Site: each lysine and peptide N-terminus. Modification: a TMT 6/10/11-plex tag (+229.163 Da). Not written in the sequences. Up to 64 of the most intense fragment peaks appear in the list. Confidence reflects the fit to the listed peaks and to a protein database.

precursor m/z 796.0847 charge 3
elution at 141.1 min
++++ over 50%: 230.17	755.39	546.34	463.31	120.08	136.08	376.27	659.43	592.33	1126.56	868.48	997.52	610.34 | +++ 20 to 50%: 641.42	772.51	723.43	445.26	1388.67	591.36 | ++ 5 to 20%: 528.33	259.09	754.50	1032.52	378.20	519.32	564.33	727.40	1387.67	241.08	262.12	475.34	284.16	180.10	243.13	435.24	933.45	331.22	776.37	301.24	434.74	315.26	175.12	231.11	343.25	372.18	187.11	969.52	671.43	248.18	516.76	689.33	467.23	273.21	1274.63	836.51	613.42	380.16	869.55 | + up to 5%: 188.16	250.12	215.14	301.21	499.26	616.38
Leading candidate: TNFYLEEFNYLIM(ox)SK (almost certain, 99%)
Molecular formula: C106[13C]8H170N20[15N]2O31S
Calculated mass: 2385.2332 Da
Error: -0.4 ppm
Share of listed intensity explained: 76%
Taxon: Drosophila melanogaster
Precursor neutral mass: 2385.232 Da
Order not fixed by the main ion series: F8-N9
Peak labels:
376.27 y1+
463.31 y2+
610.34 y3+
723.43 y4+
836.51 y5+
331.22 b1+
445.26 b2+
592.33 b3+
755.39 b4+
868.48 b5+
997.52 b6+
1126.56 b7+
1387.67 b9+
546.34 y3-CH4SO+
659.43 y4-CH4SO+
772.51 y5-CH4SO+
564.33 a3+
727.40 a4+
969.52 a6+
215.14 int(LE-CO)
241.08 int(EE-H2O)
243.13 int(LE)
259.09 int(EE)
262.12 int(NF)
372.18 int(LEE)
120.08 Imm-F
136.08 Imm-Y
230.17 intact tag
1388.67 b9+ iso1

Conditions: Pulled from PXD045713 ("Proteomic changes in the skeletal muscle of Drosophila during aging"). The sample originates from Drosophila melanogaster. Sample conditions: run type: fraction series; strain: w1118; material: thorax (skeletal muscle), male; mixed conditions: age 1 week and 8 weeks; fraction: 7. Digest: trypsin. Instrument: Orbitrap Fusion, HCD.